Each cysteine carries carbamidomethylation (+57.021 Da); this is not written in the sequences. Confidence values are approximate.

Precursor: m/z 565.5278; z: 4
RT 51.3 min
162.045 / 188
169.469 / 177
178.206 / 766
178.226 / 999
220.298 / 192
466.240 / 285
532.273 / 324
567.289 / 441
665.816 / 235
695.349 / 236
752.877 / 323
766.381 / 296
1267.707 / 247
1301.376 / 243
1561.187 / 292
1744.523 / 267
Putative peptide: WENHNK[+114.0429]SLQLEAQTYQR
ID confidence: highly likely
Formula: C97H147N31O32
Calculated mass: 2258.0828 Da
Explained intensity: 23%
Bond coverage: 4 of 16
Order not shown by the fragments: W1-E11, Y15-R17
Matched peaks: 466.240 y3 | 567.289 y4 | 695.349 y5 | 766.381 y6

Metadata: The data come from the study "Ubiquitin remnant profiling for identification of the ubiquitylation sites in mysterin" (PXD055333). Sample from Homo sapiens. The sample: strain: HEK293T; material: cells; genotype: mysterin RING finger mutant (H4014N) overexpression; extract: K-ε-GG ubiquitin remnant peptide enrichment. Protease: trypsin. MS/MS on Orbitrap Fusion Lumos, fragmentation by HCD.